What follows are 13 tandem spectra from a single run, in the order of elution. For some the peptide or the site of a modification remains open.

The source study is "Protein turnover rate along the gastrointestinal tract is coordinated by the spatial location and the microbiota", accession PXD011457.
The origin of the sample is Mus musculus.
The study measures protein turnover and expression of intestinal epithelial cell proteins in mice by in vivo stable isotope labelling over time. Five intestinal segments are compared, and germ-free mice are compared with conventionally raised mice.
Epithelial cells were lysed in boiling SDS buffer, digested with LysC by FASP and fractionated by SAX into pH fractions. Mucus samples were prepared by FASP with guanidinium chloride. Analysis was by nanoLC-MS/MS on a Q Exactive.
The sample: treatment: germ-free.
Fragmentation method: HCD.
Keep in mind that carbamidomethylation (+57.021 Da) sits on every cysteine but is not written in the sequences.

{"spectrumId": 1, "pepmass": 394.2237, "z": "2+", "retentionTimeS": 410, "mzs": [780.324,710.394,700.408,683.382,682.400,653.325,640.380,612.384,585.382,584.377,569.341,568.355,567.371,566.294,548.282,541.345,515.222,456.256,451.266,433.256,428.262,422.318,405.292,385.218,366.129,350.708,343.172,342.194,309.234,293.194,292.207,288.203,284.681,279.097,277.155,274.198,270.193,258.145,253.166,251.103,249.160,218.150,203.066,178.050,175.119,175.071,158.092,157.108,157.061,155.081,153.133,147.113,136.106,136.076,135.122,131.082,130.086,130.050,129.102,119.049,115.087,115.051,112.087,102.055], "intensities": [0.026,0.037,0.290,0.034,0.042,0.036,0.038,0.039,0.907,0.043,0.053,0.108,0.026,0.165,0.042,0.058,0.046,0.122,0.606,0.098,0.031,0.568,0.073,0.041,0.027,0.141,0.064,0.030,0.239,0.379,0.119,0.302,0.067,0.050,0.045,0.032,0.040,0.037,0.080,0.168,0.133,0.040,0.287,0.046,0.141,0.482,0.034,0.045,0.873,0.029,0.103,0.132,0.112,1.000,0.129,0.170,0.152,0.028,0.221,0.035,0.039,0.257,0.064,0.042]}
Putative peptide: no reliable match

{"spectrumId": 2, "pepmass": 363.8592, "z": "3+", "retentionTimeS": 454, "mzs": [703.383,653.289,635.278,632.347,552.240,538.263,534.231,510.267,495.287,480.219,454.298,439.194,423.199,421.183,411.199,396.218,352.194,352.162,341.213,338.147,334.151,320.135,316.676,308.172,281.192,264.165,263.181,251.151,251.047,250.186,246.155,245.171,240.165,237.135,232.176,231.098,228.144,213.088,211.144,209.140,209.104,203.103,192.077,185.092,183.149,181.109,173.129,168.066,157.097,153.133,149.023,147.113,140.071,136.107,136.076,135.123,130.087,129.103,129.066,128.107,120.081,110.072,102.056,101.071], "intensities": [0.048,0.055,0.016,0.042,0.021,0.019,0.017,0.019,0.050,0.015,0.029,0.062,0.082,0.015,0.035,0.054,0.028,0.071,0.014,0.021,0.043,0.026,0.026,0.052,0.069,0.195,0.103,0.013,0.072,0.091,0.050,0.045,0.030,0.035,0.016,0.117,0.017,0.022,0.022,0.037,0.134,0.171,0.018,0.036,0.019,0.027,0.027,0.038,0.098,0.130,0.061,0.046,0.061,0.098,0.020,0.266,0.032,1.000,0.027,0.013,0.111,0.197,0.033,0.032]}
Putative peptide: GVTEAHVDQK[+6.0201] [99%]
Annotated peaks: [(101.071, "imm Q"), (102.056, "imm E"), (110.072, "imm H"), (129.103, "a2"), (135.123, "y1-H2O"), (136.107, "y1-NH3"), (153.133, "y1"), (157.097, "b2"), (181.109, "int. AH-CO"), (203.103, "int. TE-CO"), (209.104, "int. AH"), (209.140, "int. HV-CO"), (213.088, "int. TE-H2O"), (231.098, "int. TE"), (237.135, "int. HV"), (263.181, "y2-H2O"), (264.165, "y2-NH3"), (281.192, "y2"), (308.172, "int. AHV"), (316.676, "y5++"), (320.135, "int. EAH-H2O"), (338.147, "int. EAH"), (352.162, "int. HVD"), (352.194, "y6++"), (396.218, "y3"), (423.199, "int. AHVD"), (439.194, "int. TEAH"), (480.219, "int. HVDQ"), (495.287, "y4"), (632.347, "y5"), (703.383, "y6")]

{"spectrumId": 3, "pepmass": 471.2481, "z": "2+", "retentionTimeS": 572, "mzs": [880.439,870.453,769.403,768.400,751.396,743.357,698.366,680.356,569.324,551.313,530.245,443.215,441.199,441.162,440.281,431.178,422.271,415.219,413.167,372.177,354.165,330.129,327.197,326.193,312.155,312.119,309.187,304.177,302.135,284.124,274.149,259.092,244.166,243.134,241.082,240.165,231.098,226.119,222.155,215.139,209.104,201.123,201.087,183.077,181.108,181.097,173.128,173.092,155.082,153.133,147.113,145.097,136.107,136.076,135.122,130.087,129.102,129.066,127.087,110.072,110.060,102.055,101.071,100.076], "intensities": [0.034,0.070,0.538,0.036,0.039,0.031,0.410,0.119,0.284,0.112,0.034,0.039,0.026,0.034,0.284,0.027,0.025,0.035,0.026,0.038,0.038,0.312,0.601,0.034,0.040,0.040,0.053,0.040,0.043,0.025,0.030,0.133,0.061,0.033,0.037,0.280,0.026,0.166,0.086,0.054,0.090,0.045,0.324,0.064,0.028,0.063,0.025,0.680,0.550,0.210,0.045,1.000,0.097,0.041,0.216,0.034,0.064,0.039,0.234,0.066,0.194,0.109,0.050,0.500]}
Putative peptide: ATAEEISSK[+6.0201] [99%]
Annotated peaks: [(102.055, "imm E"), (135.122, "y1-H2O"), (136.107, "y1-NH3"), (145.097, "a2"), (153.133, "y1"), (155.082, "b2-H2O"), (173.092, "b2"), (173.128, "int. IS-CO"), (183.077, "int. AE-H2O"), (201.087, "int. AE"), (201.123, "int. IS"), (215.139, "int. EI-CO"), (222.155, "y2-H2O"), (226.119, "b3-H2O"), (231.098, "int. EE-CO"), (240.165, "y2"), (241.082, "int. EE-H2O"), (243.134, "int. EI"), (259.092, "int. EE"), (284.124, "int. TAE-H2O"), (302.135, "int. TAE"), (309.187, "y3-H2O"), (312.119, "int. AEE-H2O"), (327.197, "y3"), (330.129, "int. AEE"), (354.165, "int. EEI-H2O"), (372.177, "int. EEI"), (422.271, "y4-H2O"), (431.178, "int. TAEE"), (440.281, "y4"), (443.215, "int. AEEI"), (551.313, "y5-H2O"), (569.324, "y5"), (680.356, "y6-H2O"), (698.366, "y6"), (751.396, "y7-H2O"), (769.403, "y7"), (870.453, "y8")]

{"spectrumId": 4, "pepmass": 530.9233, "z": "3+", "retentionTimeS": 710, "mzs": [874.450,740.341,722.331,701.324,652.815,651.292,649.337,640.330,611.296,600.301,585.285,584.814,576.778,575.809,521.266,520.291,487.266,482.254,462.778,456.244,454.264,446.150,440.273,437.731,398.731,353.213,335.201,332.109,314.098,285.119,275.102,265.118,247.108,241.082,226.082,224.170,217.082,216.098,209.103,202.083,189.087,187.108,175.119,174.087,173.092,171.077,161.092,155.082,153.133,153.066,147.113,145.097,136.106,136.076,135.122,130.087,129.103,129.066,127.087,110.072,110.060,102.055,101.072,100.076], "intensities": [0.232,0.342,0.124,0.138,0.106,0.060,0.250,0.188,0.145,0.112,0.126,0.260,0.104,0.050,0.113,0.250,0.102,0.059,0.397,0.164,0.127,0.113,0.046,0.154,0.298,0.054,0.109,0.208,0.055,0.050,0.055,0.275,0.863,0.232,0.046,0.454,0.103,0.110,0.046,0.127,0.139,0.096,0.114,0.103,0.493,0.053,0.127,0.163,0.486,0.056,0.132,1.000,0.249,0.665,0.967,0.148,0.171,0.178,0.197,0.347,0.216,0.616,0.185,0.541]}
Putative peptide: ATNSEDVK[+6.0201]EEEEAK[+6.0201] [99%]
Annotated peaks: [(102.055, "imm E"), (135.122, "y1-H2O"), (136.106, "y1-NH3"), (145.097, "a2"), (153.133, "y1"), (155.082, "b2-H2O"), (173.092, "b2"), (224.170, "y2"), (314.098, "int. SED-H2O"), (332.109, "int. SED"), (335.201, "y3-H2O"), (353.213, "y3"), (437.731, "y7++"), (446.150, "int. NSED"), (482.254, "y4"), (487.266, "y8++"), (600.301, "y10-H2O++"), (611.296, "y5"), (652.815, "y11++"), (701.324, "y12-NH3++"), (722.331, "y6-H2O"), (740.341, "y6"), (874.450, "y7")]

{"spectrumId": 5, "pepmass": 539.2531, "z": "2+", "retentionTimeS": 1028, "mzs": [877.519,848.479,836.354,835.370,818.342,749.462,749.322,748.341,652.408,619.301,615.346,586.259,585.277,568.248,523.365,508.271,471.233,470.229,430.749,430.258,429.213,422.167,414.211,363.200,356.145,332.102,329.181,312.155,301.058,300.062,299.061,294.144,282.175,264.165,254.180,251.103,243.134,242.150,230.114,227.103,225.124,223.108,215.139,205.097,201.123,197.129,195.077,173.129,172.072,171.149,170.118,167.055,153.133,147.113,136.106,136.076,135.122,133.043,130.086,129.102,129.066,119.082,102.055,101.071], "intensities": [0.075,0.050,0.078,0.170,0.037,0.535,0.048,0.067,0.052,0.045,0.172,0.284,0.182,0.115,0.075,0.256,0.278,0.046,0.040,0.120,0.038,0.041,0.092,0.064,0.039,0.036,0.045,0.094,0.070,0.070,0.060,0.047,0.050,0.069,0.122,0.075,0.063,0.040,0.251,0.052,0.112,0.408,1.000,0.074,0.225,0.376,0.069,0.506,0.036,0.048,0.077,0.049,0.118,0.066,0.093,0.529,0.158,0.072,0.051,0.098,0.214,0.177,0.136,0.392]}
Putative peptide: EISYNGCTK[+6.0201] [99%]
Annotated peaks: [(102.055, "a1"), (133.043, "imm C(cam)"), (135.122, "y1-H2O"), (136.076, "imm Y"), (136.106, "y1-NH3"), (153.133, "y1"), (215.139, "a2"), (225.124, "b2-H2O"), (243.134, "b2"), (254.180, "y2"), (312.155, "b3-H2O"), (332.102, "int. NGC"), (414.211, "y3"), (422.167, "int. SYNG"), (471.233, "y4"), (568.248, "y5-NH3"), (585.277, "y5"), (748.341, "y6"), (818.342, "y7-NH3"), (835.370, "y7")]

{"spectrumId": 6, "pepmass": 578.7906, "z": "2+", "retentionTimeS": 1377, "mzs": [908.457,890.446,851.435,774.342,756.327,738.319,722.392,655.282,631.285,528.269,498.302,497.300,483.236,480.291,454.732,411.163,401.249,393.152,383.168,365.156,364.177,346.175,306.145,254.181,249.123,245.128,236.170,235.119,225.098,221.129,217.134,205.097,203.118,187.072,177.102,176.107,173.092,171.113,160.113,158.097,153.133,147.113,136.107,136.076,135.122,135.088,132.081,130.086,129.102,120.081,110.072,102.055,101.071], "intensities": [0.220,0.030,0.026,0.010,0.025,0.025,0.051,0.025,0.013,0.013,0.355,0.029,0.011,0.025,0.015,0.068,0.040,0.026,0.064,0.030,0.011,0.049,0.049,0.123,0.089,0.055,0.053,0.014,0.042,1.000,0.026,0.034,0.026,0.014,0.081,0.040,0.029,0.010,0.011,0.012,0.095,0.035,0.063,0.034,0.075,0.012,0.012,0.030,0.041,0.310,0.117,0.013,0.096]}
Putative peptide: TFGESHPFTK[+6.0201] [99%]
Annotated peaks: [(102.055, "imm E"), (110.072, "imm H"), (120.081, "imm F"), (135.122, "y1-H2O"), (136.107, "y1-NH3"), (153.133, "y1"), (177.102, "int. FG-CO"), (187.072, "int. GE"), (205.097, "int. FG"), (217.134, "int. PF-CO"), (221.129, "a2"), (225.098, "int. SH"), (235.119, "int. HP"), (236.170, "y2-H2O"), (245.128, "int. PF"), (249.123, "b2"), (254.181, "y2"), (306.145, "b3"), (346.175, "int. PFT"), (401.249, "y3"), (411.163, "int. GESH"), (454.732, "y8++"), (480.291, "y4-H2O"), (483.236, "int. HPFT"), (498.302, "y4"), (528.269, "y9++"), (722.392, "y6"), (738.319, "b7-H2O"), (756.327, "b7"), (851.435, "y7"), (890.446, "y8-H2O"), (908.457, "y8")]

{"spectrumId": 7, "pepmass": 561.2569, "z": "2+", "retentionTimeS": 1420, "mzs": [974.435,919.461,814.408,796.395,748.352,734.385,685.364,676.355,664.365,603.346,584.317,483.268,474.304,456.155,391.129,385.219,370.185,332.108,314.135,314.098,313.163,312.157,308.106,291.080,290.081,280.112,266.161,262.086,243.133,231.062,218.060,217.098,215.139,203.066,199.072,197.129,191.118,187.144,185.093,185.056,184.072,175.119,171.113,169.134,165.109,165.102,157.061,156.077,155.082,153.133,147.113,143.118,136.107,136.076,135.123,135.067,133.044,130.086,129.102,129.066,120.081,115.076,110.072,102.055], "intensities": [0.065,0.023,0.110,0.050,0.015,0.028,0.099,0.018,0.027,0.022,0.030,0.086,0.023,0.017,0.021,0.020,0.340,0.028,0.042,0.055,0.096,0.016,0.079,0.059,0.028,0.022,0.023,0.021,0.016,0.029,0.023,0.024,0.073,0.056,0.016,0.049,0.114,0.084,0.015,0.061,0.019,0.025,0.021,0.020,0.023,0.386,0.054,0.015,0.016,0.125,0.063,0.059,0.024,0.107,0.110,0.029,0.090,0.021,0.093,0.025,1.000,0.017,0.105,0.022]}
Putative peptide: FCETTIGCK[+6.0201] [99%]
Annotated peaks: [(102.055, "imm E"), (120.081, "imm F"), (133.044, "imm C(cam)"), (135.123, "y1-H2O"), (136.107, "y1-NH3"), (143.118, "int. IG-CO"), (153.133, "y1"), (171.113, "int. IG"), (187.144, "int. TI-CO"), (197.129, "int. TI-H2O"), (215.139, "int. TI"), (218.060, "int. GC"), (262.086, "int. CE-CO"), (280.112, "a2"), (290.081, "int. CE"), (308.106, "b2"), (313.163, "y2"), (370.185, "y3"), (391.129, "int. CET"), (483.268, "y4"), (584.317, "y5"), (685.364, "y6"), (796.395, "y7-H2O"), (814.408, "y7"), (974.435, "y8")]

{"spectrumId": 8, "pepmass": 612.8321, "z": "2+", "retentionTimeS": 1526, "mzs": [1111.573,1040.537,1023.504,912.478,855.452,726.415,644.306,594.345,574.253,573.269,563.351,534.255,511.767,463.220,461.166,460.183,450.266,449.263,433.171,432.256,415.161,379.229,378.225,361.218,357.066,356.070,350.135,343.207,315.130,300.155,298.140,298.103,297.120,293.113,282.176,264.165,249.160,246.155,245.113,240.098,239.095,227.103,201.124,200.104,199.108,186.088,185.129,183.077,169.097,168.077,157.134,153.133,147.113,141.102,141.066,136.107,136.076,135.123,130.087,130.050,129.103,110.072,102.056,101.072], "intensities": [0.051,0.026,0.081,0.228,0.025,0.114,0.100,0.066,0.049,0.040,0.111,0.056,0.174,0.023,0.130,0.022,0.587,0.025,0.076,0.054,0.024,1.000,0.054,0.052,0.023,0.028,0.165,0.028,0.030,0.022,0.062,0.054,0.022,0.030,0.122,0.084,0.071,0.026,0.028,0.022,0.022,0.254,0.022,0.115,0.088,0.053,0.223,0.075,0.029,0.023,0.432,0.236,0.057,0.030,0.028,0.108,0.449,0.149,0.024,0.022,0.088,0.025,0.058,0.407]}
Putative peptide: LAQGEYIAPEK[+6.0201] [99%]
Annotated peaks: [(101.072, "imm Q"), (102.056, "imm E"), (135.123, "y1-H2O"), (136.076, "imm Y"), (136.107, "y1-NH3"), (141.102, "int. AP-CO"), (153.133, "y1"), (157.134, "a2"), (169.097, "int. AP"), (185.129, "b2"), (186.088, "int. QG"), (199.108, "int. PE-CO"), (200.104, "int. AQ"), (227.103, "int. PE"), (264.165, "y2-H2O"), (282.176, "y2"), (293.113, "int. EY"), (297.120, "int. QGE-H2O"), (298.140, "int. APE"), (315.130, "int. QGE"), (350.135, "int. GEY"), (361.218, "y3-H2O"), (379.229, "y3"), (432.256, "y4-H2O"), (450.266, "y4"), (463.220, "int. GEYI"), (511.767, "y9-H2O++"), (563.351, "y5"), (644.306, "b6-H2O"), (726.415, "y6"), (855.452, "y7"), (912.478, "y8"), (1023.504, "y9-NH3"), (1040.537, "y9"), (1111.573, "y10")]

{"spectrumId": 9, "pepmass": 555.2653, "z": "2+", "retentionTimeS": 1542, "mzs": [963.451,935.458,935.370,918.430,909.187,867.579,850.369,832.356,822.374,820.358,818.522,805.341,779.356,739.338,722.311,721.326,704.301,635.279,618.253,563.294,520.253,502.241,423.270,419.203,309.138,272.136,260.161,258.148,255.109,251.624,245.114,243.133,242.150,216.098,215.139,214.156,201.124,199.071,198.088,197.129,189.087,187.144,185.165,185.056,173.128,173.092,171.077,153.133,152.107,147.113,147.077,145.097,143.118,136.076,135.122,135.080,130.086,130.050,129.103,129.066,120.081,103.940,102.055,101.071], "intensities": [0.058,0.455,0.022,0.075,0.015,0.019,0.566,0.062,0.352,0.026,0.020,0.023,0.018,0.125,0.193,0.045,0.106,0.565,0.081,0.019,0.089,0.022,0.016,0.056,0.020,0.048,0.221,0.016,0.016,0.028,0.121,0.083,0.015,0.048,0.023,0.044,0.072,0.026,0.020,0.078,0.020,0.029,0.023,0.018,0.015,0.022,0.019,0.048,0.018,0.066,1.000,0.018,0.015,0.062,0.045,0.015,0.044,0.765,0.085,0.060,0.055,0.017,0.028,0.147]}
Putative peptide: RDFTDSQLQ [99%]
Annotated peaks: [(101.071, "imm Q"), (120.081, "imm F"), (129.066, "y1-H2O"), (130.050, "y1-NH3"), (147.077, "y1"), (198.088, "int. SQ-H2O"), (216.098, "int. SQ"), (242.150, "y2-H2O"), (243.133, "y2-NH3"), (251.624, "b4-H2O++"), (255.109, "b2-NH3"), (260.161, "y2"), (272.136, "b2"), (309.138, "b5-H2O++"), (419.203, "b3"), (502.241, "b4-H2O"), (520.253, "b4"), (618.253, "b5-NH3"), (635.279, "b5"), (704.301, "b6-H2O"), (722.311, "b6"), (822.374, "a7"), (832.356, "b7-H2O"), (850.369, "b7"), (935.458, "a8"), (963.451, "b8")]

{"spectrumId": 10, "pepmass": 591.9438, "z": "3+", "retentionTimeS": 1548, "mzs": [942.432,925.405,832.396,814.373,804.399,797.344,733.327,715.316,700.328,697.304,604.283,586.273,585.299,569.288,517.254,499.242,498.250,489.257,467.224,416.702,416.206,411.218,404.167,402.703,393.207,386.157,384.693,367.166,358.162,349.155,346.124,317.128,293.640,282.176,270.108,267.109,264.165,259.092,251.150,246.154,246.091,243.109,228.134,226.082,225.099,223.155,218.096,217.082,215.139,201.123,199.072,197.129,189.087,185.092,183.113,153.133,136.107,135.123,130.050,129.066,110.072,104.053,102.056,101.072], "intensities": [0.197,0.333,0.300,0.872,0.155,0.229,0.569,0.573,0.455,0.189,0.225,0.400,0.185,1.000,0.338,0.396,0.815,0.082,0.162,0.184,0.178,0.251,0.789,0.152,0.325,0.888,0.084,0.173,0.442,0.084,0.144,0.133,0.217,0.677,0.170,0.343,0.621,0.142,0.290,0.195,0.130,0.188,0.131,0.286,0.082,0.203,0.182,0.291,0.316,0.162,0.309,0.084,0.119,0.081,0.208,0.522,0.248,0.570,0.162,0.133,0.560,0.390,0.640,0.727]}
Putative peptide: EHHLSEVQNMASEEK[+6.0201] [99%]
Annotated peaks: [(101.072, "imm Q"), (102.056, "a1"), (104.053, "imm M"), (110.072, "imm H"), (135.123, "y1-H2O"), (136.107, "y1-NH3"), (153.133, "y1"), (183.113, "int. LS-H2O"), (189.087, "int. SE-CO"), (199.072, "int. SE-H2O"), (201.123, "int. LS"), (217.082, "int. SE"), (218.096, "int. NM-CO"), (223.155, "int. HL-CO"), (228.134, "int. VQ"), (243.109, "int. QN"), (246.091, "int. NM"), (251.150, "int. HL"), (259.092, "int. EE"), (264.165, "y2-H2O"), (267.109, "b2"), (282.176, "y2"), (293.640, "b5-H2O++"), (317.128, "int. NMA"), (346.124, "int. SEE"), (358.162, "b6-H2O++"), (367.166, "b6++"), (386.157, "b3-H2O"), (393.207, "y3-H2O"), (404.167, "b3"), (411.218, "y3"), (416.702, "b7++"), (467.224, "int. HLSE"), (489.257, "a4"), (498.250, "y4"), (499.242, "b4-H2O"), (517.254, "b4"), (569.288, "y5"), (586.273, "p-NH3+++"), (604.283, "b5"), (700.328, "y6"), (715.316, "b6-H2O"), (733.327, "b6"), (797.344, "y7-NH3"), (804.399, "a7"), (814.373, "y7"), (832.396, "b7"), (925.405, "y8-NH3"), (942.432, "y8")]

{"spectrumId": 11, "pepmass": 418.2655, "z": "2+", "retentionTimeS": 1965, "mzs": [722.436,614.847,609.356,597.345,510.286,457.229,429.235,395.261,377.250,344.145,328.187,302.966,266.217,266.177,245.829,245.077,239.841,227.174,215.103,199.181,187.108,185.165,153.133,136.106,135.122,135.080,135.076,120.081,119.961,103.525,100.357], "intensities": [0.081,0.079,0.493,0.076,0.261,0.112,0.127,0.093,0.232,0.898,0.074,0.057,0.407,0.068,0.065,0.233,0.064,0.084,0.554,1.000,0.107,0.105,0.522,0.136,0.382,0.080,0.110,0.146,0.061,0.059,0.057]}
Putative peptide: IIVDELK[+6.0201] [99%]
Annotated peaks: [(135.122, "y1-H2O"), (136.106, "y1-NH3"), (153.133, "y1"), (187.108, "int. VD-CO"), (199.181, "a2"), (215.103, "int. VD"), (227.174, "b2"), (245.077, "int. DE"), (266.217, "y2"), (328.187, "int. IVD"), (344.145, "int. VDE"), (377.250, "y3-H2O"), (395.261, "y3"), (457.229, "int. IVDE"), (510.286, "y4"), (609.356, "y5"), (722.436, "y6")]

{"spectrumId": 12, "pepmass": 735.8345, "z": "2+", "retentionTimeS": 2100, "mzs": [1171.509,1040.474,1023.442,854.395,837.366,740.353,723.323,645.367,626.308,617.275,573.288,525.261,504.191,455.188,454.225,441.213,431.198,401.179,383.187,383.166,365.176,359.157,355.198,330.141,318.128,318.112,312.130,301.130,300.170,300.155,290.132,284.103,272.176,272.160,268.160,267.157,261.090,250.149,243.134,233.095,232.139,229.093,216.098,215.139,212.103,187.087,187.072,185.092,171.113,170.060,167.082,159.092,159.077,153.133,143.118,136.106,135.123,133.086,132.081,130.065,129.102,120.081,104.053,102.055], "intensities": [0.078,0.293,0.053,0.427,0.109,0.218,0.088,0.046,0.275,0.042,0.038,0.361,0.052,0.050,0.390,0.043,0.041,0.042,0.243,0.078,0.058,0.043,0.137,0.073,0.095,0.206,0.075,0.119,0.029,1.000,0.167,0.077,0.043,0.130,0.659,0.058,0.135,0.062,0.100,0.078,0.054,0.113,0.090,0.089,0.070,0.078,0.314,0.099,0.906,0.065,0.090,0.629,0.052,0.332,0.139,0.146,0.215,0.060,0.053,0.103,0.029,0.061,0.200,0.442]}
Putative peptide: LGEMWNNTAADDK[+6.0201] [99%]
Annotated peaks: [(102.055, "imm E"), (104.053, "imm M"), (135.123, "y1-H2O"), (136.106, "y1-NH3"), (143.118, "a2"), (153.133, "y1"), (159.077, "int. GE-CO"), (159.092, "imm W"), (171.113, "b2"), (187.072, "int. GE"), (216.098, "int. NT"), (229.093, "int. NN"), (233.095, "int. EM-CO"), (250.149, "y2-H2O"), (261.090, "int. EM"), (268.160, "y2"), (272.160, "a3"), (290.132, "int. MW-CO"), (300.155, "b3"), (301.130, "int. WN"), (312.130, "int. NNT-H2O"), (318.112, "int. GEM"), (318.128, "int. MW"), (330.141, "int. NNT"), (359.157, "int. TAAD"), (365.176, "y3-H2O"), (383.187, "y3"), (401.179, "int. NNTA"), (431.198, "b4"), (454.225, "y4"), (504.191, "int. GEMW"), (525.261, "y5"), (617.275, "b5"), (626.308, "y6"), (723.323, "y7-NH3"), (740.353, "y7"), (837.366, "y8-NH3"), (854.395, "y8"), (1023.442, "y9-NH3"), (1040.474, "y9"), (1171.509, "y10")]

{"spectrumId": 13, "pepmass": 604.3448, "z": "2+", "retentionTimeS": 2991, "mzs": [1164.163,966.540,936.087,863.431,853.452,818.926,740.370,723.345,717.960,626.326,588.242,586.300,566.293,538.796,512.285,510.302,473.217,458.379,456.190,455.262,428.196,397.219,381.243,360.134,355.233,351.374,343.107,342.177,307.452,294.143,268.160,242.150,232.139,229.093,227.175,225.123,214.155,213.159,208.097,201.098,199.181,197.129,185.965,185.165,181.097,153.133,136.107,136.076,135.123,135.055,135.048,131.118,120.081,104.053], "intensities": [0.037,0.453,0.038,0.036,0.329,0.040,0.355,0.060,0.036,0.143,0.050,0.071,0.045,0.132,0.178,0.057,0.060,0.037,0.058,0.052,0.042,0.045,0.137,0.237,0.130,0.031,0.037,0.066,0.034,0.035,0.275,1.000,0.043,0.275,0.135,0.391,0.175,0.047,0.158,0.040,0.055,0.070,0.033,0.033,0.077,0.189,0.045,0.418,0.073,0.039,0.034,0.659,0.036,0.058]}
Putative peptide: IQLINNMLDK[+6.0201] [99%]
Annotated peaks: [(104.053, "imm M"), (135.123, "y1-H2O"), (136.107, "y1-NH3"), (153.133, "y1"), (199.181, "int. LI-CO"), (201.098, "int. NN-CO"), (214.155, "a2"), (225.123, "b2-NH3"), (227.175, "int. LI"), (229.093, "int. NN"), (242.150, "b2"), (268.160, "y2"), (342.177, "int. INN"), (355.233, "b3"), (360.134, "int. NNM"), (381.243, "y3"), (455.262, "int. LINN"), (473.217, "int. INNM"), (512.285, "y4"), (538.796, "y9-H2O++"), (626.326, "y5"), (723.345, "y6-NH3"), (740.370, "y6"), (853.452, "y7"), (966.540, "y8")]